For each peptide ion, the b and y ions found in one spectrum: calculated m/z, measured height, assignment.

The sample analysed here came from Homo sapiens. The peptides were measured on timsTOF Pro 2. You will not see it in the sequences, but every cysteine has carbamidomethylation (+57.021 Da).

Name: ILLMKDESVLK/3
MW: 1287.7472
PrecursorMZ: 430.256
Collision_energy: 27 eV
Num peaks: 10
340.259 76 b3
409.735 100 y7^2
446.297 65 y4
475.255 78 y8^2
531.797 91 y9^2
575.340 69 y5
588.339 84 y10^2
690.367 58 y6
818.462 60 y7
949.502 54 y8

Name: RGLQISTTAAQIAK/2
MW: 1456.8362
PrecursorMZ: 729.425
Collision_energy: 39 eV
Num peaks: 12
327.214 98 b3
331.234 100 y3
455.272 80 b4
568.357 62 b5
655.389 84 b6
756.436 59 b7
803.462 93 y8
857.484 60 b8
928.521 43 b9
999.558 38 b10
1127.617 64 b11
1240.701 78 b12

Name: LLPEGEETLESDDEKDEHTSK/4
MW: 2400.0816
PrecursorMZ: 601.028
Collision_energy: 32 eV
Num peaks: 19
324.228 81 b3
335.193 39 y3
472.251 51 y4
601.294 47 y5
602.260 50 y10^2
639.335 48 b6
645.776 78 y11^2
710.297 100 y12^2
716.321 56 y6
766.839 69 y13^2
768.377 51 b7
844.416 34 y7
869.425 78 b8
965.426 27 b17^2
973.458 24 y8
974.916 46 y17^2
1088.485 25 y9
1203.512 38 y10
1419.587 20 y12

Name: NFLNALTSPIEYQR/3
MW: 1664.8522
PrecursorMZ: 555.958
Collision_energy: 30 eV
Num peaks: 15
262.119 53 b2
375.203 58 b3
403.214 75 y6^2
446.730 100 y7^2
466.241 19 y3
560.283 74 b5
589.314 55 y10^2
595.283 95 y4
673.367 43 b6
708.367 38 y5
805.420 39 y6
861.446 45 b8
892.452 51 y7
993.500 56 y8
1106.584 49 y9

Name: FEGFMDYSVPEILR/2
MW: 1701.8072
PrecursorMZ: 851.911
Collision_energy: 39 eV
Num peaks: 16
277.118 89 b2
334.140 68 b3
401.287 62 y3
481.208 71 b4
612.249 54 b5
627.382 100 y5
726.451 60 y6
727.276 41 b6
813.483 96 y7
890.339 55 b7
976.546 35 y8
977.371 56 b8
1076.439 54 b9
1091.573 44 y9
1222.614 54 y10
1426.703 11 y12

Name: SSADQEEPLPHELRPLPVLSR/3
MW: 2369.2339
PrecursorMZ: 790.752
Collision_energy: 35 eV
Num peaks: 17
361.135 54 b4
489.194 62 b5
525.843 51 y9^2
571.356 32 y5
590.364 64 y10^2
618.237 64 b6
707.420 100 y12^2
747.279 56 b7
763.962 42 y13^2
781.493 31 y7
812.488 97 y14^2
877.010 44 y15^2
941.531 58 y16^2
957.416 3 b9
1005.560 41 y17^2
1063.074 56 y18^2
1191.528 8 b11

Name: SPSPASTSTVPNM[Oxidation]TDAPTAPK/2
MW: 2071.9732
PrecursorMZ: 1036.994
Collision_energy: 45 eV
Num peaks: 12
416.250 54 y4
440.214 66 b5
513.303 75 y5
527.246 71 b6
584.340 66 y6
715.326 39 b8
800.415 100 y8
816.373 60 b9
915.442 74 b10
1158.546 41 y11
1445.694 12 y14
1489.647 35 b15

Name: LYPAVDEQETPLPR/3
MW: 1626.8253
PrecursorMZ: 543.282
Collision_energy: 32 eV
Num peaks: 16
272.172 18 y2
385.256 8 y3
420.732 23 y7^2
445.245 18 b4
482.309 100 y4
485.254 29 y8^2
544.313 10 b5
583.356 21 y5
676.346 9 y12^2
712.399 18 y6
840.457 16 y7
916.441 16 b8
969.500 10 y8
1084.527 13 y9
1183.595 17 y10
1254.632 11 y11